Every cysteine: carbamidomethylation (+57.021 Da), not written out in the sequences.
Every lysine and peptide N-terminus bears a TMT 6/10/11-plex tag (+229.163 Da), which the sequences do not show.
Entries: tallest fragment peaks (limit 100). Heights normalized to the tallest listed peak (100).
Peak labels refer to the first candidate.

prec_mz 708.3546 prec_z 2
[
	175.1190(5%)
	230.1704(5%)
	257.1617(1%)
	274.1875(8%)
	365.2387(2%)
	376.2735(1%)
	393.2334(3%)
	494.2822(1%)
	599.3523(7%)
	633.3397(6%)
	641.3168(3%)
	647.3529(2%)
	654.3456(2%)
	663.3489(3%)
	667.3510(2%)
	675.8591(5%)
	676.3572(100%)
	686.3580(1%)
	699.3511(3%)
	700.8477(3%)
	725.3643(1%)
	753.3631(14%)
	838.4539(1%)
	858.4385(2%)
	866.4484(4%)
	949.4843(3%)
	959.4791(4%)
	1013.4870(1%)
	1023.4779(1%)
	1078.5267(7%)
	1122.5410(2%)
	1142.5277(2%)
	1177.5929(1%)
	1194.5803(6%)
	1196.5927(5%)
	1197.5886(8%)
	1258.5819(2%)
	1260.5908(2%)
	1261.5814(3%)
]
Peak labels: y1 +R at 175.1190 | y2 +V at 274.1875 | y5 +LM[+15.9949]E at 663.3489 | y9 at 1023.4779 | b1 +Y at 393.2334 | b2 +T at 494.2822 | b5 +GSD at 753.3631 | b6 +L at 866.4484 | b7 +M[+15.9949] at 1013.4870 | b8 +E at 1142.5277 | y2-NH3 at 257.1617 | y5-CH4SO at 599.3523 | y8-CH4SO at 858.4385 | y9-CH4SO at 959.4791 | b7-CH4SO at 949.4843 | b8-CH4SO at 1078.5267 | b9-CH4SO at 1177.5929 | a1 at 365.2387 | a5 at 725.3643 | a6 at 838.4539 | precursor-CH4SO 2+ at 676.3572 | precursor-H2O 2+ at 699.3511 | tag ion at 230.1704
Top hit: YTGSDLM[+15.9949]EVR
Confidence: 99%
Other candidates: none
Molecular formula: C57[13C]4H99N14[15N]O21S; Monoisotopic mass: 1414.6965 Da; Matched intensity: 78%; Backbone bonds with an ion: 7 of 9; Protein: Carbamoyl phosphate synthase arginine-specific large chain, chloroplastic (CHLRE_08g358580v5, A0A2K3DGA4); Taxon: Chlamydomonas reinhardtii; Order not shown by the fragments: G3-D5

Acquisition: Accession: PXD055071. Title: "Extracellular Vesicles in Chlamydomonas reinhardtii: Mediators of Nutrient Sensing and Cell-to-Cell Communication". The sample originates from Chlamydomonas reinhardtii. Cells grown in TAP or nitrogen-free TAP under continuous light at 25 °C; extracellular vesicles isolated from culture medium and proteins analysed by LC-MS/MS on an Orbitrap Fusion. Experimental condition: material: extracellular vesicles from culture medium. Peptides were produced with trypsin as the protease. Spectra from Orbitrap Fusion, fragmentation method HCD.